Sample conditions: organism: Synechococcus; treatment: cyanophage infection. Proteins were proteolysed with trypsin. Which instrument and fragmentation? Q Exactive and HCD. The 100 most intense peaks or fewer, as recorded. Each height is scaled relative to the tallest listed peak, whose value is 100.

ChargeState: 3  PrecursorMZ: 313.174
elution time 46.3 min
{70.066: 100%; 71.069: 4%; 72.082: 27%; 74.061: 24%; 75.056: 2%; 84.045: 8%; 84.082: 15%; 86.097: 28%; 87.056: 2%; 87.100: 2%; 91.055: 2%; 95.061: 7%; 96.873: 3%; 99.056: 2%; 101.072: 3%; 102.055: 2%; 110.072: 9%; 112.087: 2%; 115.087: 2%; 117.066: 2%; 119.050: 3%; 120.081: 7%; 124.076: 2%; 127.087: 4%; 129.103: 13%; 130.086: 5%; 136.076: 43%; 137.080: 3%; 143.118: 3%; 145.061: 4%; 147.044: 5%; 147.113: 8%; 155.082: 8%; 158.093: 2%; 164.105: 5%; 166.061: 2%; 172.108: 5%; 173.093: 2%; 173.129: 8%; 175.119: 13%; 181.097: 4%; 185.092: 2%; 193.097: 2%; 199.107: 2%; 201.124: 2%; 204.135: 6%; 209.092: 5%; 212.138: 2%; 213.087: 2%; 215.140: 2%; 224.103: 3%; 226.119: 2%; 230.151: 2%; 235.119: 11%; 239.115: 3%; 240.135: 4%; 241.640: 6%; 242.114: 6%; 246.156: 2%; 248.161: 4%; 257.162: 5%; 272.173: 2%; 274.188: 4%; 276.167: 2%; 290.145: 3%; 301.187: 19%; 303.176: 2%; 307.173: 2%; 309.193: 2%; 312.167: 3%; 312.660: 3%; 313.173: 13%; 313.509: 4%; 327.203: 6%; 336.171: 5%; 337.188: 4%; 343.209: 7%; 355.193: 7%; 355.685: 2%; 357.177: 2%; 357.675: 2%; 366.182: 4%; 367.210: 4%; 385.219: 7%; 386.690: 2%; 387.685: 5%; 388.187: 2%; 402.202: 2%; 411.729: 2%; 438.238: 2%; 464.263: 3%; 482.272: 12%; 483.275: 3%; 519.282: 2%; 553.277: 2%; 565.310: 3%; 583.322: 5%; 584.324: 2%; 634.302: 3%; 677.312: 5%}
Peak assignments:
y_1	147.11
y_1^2	74.06
y_2	248.16
y_3	385.22
y_4	482.27
y_4^2	241.64
y_5	583.32
b_2	155.08
b_3	242.11
y_1-18	129.10
y_1-17	130.09
y_2-18	230.15
y_3-18	367.21
y_4-18	464.26
y_5-18	565.31
y_8-18^2	411.73
b_3-18	224.10
b_4-18	337.19
b_5-18	438.24
a_2	127.09
prec-18^3	307.17
prec^3	313.17
int(GS-28)	117.07
int(GS)	145.06
int(SI-28)	173.13
int(TP-18)	181.10
int(TP)	199.11
int(SI)	201.12
int(IT)	215.14
int(PH)	235.12
int(HT)	239.12
immonium P	70.07
immonium K-17	84.08
immonium L/I	86.10
immonium H	110.07
immonium P 13C	71.07
immonium L/I 13C	87.10
prec^3 13C	313.51
y_4 13C	483.28
y_5 13C	584.32
Suggested sequence: PGSITPHTK
Confidence: confident
Lower-ranked matches: -
Modifications: none; Molecular formula: C41H68N12O13; Calculated mass: 936.5029 Da; Matched intensity: 55%